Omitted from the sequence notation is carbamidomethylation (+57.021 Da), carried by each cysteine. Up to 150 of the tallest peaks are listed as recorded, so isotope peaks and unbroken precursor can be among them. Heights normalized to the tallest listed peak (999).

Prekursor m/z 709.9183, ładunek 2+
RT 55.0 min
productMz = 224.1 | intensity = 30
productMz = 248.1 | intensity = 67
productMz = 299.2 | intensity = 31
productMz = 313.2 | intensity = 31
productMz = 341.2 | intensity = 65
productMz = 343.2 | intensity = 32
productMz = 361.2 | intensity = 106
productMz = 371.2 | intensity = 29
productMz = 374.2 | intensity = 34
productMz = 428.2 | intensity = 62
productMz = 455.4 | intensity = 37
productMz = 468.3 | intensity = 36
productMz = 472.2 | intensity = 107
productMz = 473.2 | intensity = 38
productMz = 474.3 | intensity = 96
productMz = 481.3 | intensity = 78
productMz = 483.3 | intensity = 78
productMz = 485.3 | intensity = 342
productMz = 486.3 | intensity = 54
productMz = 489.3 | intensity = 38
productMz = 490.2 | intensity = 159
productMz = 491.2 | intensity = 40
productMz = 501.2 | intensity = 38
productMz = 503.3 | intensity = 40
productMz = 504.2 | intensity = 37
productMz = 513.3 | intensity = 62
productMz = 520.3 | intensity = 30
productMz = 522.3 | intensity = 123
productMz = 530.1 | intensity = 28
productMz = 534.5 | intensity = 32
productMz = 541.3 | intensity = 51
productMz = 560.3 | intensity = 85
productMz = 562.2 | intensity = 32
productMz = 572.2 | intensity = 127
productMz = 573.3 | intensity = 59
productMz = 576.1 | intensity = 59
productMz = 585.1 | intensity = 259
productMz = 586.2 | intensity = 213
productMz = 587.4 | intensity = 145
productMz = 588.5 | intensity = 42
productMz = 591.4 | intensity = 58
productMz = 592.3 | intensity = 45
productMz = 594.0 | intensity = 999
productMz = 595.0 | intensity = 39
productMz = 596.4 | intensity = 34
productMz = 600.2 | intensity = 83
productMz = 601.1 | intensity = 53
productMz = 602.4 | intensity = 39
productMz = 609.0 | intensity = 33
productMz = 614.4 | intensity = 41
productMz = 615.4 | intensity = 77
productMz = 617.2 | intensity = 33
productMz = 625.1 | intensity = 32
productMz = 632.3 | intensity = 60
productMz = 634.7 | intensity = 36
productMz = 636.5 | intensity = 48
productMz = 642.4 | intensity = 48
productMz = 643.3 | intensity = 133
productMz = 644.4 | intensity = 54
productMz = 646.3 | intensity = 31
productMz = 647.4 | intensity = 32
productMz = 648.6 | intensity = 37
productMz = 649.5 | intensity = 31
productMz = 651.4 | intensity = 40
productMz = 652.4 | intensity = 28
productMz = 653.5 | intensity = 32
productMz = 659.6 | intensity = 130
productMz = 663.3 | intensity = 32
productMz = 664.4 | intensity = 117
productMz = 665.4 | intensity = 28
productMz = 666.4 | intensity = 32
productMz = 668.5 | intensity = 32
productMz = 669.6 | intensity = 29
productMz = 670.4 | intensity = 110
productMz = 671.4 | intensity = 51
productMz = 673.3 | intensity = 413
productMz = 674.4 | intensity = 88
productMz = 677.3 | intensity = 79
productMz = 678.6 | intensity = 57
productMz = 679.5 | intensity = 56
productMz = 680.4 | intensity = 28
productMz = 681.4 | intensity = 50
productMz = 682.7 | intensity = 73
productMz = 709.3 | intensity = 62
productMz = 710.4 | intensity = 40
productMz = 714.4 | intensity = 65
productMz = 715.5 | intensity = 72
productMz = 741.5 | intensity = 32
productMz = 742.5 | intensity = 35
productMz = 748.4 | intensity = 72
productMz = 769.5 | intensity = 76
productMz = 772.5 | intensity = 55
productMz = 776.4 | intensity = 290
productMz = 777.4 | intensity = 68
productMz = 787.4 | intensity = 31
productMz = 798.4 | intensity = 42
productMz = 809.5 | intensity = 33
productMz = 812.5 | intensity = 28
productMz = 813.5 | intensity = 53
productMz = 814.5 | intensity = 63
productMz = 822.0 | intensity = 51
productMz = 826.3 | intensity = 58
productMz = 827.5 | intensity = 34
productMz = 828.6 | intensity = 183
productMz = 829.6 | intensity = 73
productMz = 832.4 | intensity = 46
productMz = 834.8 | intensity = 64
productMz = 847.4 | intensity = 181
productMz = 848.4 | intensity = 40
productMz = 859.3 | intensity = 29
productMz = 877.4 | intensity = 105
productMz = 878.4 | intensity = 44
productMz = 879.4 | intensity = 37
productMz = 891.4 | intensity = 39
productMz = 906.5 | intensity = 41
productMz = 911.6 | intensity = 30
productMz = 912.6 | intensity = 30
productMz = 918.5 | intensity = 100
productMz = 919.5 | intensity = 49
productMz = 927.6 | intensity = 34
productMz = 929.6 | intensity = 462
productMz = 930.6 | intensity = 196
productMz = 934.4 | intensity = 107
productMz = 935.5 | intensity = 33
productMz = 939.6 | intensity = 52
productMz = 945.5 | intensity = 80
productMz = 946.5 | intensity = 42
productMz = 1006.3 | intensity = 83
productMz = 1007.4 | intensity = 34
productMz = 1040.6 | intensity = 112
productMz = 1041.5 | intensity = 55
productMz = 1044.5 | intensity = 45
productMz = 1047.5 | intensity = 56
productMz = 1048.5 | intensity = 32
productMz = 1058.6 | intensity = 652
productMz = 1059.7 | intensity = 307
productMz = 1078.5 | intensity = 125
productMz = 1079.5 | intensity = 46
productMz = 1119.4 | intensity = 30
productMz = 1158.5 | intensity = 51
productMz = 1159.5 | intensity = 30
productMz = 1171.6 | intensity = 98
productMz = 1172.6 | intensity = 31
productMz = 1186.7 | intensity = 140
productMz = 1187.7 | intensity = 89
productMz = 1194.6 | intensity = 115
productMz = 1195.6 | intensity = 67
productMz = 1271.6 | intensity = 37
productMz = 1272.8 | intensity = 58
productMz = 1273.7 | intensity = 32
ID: TMKETLQLLLTK [secure]
Modified residues: none
Molecular formula: C63H115N15O19S
Calculated mass: 1417.8214 Da
Mass error: +0.4 ppm
Explained intensity: 38%
Bond coverage: 10 of 11
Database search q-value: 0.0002
Taxon: Saccharomyces cerevisiae
Precursor neutral mass: 1417.822 Da
Labelled peaks: 248.1 -> y(2) | 361.2 -> b(3) or y(3) | 472.2 -> b(4)-H2O | 474.3 -> y(4) | 490.2 -> b(4) | 491.2 -> b(4) isotope | 587.4 -> y(5) | 588.5 -> y(5) isotope | 591.4 -> b(5) | 594.0 -> y(10)++ | 659.6 -> y(11)++ | 715.5 -> y(6) | 814.5 -> b(7)-H2O | 828.6 -> y(7) | 829.6 -> y(7) isotope | 832.4 -> b(7) | 911.6 -> y(8)-H2O | 929.6 -> y(8) | 930.6 -> y(8) isotope | 945.5 -> b(8) | 946.5 -> b(8) isotope | 1040.6 -> y(9)-H2O or b(9)-H2O | 1058.6 -> y(9) | 1059.7 -> y(9) isotope | 1171.6 -> b(10) | 1172.6 -> b(10) isotope | 1186.7 -> y(10) | 1187.7 -> y(10) isotope | 1272.8 -> b(11) | 1273.7 -> b(11) isotope

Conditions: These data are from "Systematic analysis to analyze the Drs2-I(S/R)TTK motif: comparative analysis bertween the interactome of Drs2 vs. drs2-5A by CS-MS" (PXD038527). This one is from Saccharomyces cerevisiae. Recorded for this sample: material: cells; treatment: DSSO crosslinking 2.5 mM; extract: GFP-Trap pull-down. Enzyme used for proteolysis: trypsin. Spectra from LTQ Orbitrap Velos, fragmentation method CID. Fragment tolerance: 0.5 m/z.